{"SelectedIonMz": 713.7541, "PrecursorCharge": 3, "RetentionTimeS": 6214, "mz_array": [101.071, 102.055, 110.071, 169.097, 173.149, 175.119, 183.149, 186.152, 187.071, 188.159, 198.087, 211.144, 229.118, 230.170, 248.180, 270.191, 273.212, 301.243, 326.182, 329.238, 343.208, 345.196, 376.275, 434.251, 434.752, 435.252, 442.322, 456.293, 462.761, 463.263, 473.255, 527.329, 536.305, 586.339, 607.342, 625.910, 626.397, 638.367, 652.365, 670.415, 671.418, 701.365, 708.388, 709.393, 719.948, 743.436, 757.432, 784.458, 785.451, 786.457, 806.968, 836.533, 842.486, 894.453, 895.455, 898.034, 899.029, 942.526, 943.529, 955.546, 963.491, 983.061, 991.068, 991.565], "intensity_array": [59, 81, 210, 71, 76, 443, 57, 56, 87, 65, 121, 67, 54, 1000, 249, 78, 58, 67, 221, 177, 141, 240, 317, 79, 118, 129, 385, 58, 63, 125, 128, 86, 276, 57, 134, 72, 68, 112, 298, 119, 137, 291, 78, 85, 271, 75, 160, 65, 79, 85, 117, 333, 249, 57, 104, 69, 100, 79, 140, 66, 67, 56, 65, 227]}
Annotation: y1 = 175.119, y3 = 343.208, y4 = 456.293, y5 = 527.329, y6 = 626.397, y8 = 836.533, y10^2 = 625.910, y12^2 = 719.948, y15^2 = 898.034, b1 = 345.196, b2 = 473.255, b3 = 586.339, b4 = 701.365, b8^2 = 652.365, b10^2 = 757.432, b11^2 = 806.968, b12^2 = 842.486, b13^2 = 899.029, y3-NH3 = 326.182, imm Q = 101.071, intact tag = 230.170
Possible sequences: {"(+229.16)-DQLDSTGK(+229.16)PLVALPAR": 0.99}
Chemical formula: C89[13C]8H165N23[15N]2O28; Precursor error: -2.8 ppm; Source protein: Transcription termination factor 2 (Ttf2, Q5NC05); Position in protein: 799-814; Taxon: Mus musculus
Likely also present: (+229.16)-VLPMNTGVEAGETAC(+57.02)K(+229.16) (3+), giving y1 = 376.275, b2 = 442.322, y2 = 536.305, y3 = 607.342, b4 = 670.415, y4 = 708.388, b5 = 784.458, y6 = 894.453, b7 = 942.526

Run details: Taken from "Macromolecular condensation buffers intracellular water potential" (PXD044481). This sample is of Mus musculus origin. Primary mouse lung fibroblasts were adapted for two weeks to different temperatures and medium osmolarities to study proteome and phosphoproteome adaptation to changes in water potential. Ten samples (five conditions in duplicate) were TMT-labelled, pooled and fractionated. Conditions of this sample: material: primary lung fibroblasts; tmt channels: control, hypoosmotic, hyperosmotic, low temperature, high temperature (duplicates) mixed in one run. enzyme=trypsin. Fragmentation was carried out by HCD, with Q Exactive as the instrument.